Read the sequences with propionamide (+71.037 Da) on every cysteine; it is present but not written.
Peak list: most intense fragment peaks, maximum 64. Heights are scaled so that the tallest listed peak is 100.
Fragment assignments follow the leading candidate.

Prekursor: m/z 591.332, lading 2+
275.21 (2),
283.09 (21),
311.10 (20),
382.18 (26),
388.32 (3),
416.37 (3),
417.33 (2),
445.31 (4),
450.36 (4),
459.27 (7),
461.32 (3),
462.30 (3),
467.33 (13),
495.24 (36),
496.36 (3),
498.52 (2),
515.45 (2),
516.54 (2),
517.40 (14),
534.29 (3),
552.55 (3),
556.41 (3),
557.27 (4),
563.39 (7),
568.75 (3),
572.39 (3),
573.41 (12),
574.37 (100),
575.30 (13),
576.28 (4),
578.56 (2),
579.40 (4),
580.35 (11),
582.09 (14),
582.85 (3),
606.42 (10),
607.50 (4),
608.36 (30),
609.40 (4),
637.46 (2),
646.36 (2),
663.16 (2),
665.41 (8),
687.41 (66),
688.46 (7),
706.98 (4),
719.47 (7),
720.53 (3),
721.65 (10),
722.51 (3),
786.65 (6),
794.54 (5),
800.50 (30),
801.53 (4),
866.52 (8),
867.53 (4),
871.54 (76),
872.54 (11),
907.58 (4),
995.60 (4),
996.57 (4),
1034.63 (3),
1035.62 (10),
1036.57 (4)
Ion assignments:
275.21 y2+ +QK
388.32 y3+ +L
517.40 y4+ +E
574.37 y5+ +G
687.41 y6+ +I
800.50 y7+ +L
871.54 y8+ +A
1034.63 y9+ +Y
311.10 b2+ +FY
382.18 b3+ +A
495.24 b4+ +L
608.36 b5+ +I
665.41 b6+ +G
794.54 b7+ +E
907.58 b8+ +L
1035.62 b9+ +Q
556.41 y5-H2O+
557.27 y5-NH3+
283.09 a2+
467.33 a4+
580.35 a5+
582.09 precursor-H2O++
496.36 b4+ isotope
575.30 y5+ isotope
609.40 b5+ isotope
688.46 y6+ isotope
801.53 y7+ isotope
872.54 y8+ isotope
1036.57 b9+ isotope
Sequence: FYALIGELQK - near certain, 99%
Modified residues: none
Chemical formula: C57H88N12O15
Calculated monoisotopic mass: 1180.6492 Da
Explained intensity: 79%
Bond coverage: 9 of 9
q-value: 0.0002
Observed mass: 1180.649 Da

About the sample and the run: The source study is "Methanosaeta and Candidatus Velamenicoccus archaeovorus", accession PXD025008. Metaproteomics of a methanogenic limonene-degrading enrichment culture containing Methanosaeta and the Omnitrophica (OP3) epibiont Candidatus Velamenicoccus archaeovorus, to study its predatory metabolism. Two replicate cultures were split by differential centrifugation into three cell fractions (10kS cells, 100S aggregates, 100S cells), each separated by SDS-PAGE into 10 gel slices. Conditions of this sample: run type: fraction series; organism: Methanosaeta and Candidatus Velamenicoccus archaeovorus (enrichment culture); material: cells; medium: methanogenic medium with limonene as carbon source; extract: 10 000 S pellet (10kS cells); fraction: gel slice 02. The sample was digested using trypsin. Note that the data were acquired on LTQ Orbitrap Velos with CID fragmentation. Fragment tolerance: 0.5 m/z.